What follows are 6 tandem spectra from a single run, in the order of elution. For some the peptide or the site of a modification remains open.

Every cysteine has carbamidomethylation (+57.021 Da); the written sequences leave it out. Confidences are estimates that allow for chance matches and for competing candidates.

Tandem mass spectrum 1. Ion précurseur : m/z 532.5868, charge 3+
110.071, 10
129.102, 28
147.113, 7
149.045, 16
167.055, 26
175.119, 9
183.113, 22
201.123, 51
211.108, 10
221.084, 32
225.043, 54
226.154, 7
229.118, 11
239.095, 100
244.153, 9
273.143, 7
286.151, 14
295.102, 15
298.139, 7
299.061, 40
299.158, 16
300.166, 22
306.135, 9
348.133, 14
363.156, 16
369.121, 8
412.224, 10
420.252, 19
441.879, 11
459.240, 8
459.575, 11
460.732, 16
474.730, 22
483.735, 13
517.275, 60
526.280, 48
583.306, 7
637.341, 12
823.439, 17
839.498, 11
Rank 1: no confident match

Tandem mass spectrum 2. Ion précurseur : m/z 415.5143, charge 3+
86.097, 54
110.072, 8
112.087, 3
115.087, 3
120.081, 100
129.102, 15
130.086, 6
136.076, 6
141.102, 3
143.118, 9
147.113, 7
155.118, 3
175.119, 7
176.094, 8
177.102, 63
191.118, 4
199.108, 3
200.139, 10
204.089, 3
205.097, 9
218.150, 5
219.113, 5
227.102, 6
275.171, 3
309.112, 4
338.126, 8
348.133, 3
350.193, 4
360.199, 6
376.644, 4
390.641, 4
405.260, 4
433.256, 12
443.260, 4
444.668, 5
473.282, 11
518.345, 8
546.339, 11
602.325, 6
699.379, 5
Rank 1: unidentified

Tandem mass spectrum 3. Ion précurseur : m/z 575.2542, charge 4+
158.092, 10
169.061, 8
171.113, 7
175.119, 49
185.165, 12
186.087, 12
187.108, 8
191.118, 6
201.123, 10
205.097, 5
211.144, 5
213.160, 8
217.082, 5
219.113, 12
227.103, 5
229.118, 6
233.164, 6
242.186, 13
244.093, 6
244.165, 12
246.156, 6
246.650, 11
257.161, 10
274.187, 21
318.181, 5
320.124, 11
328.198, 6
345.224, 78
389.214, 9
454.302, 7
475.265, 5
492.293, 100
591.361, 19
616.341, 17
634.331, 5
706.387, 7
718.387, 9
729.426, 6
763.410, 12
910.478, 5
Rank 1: none found

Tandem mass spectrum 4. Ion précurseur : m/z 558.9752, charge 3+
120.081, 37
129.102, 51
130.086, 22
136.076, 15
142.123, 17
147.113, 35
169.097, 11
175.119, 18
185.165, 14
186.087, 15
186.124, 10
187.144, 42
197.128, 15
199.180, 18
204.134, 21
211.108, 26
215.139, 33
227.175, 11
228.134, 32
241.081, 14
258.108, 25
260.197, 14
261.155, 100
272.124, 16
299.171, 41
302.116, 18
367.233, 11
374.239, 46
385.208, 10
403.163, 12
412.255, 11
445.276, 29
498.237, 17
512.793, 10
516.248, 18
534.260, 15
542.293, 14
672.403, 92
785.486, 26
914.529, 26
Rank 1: none found

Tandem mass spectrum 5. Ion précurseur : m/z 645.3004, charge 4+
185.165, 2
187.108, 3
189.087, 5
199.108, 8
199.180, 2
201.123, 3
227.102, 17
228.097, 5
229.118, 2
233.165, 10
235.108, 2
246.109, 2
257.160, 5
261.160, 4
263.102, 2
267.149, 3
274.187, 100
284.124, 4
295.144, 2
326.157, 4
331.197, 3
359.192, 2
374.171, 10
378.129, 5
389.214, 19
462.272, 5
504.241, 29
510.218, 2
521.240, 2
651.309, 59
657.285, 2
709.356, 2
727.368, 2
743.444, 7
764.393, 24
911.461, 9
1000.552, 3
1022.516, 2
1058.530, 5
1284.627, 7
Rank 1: not identified

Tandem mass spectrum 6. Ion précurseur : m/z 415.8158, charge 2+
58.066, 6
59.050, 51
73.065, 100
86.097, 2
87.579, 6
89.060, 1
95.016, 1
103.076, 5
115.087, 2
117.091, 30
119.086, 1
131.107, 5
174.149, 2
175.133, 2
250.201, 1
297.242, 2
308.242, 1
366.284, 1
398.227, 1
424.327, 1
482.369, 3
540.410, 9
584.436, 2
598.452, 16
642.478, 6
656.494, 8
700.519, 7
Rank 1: no peptide assigned

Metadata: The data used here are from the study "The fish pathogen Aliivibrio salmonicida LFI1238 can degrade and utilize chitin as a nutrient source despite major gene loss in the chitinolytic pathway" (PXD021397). Sample: Aliivibrio salmonicida LFI1238. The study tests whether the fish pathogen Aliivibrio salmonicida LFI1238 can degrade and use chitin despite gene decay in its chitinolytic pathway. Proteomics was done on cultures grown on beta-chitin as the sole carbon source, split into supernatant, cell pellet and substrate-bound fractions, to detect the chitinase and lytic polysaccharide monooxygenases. Experimental condition: strain: LFI1238; medium: minimal medium with 1% beta-chitin as sole carbon source; time: mid-exponential phase. Cleavage enzyme: trypsin. Instrument used: Q Exactive. Fragmentation used: HCD.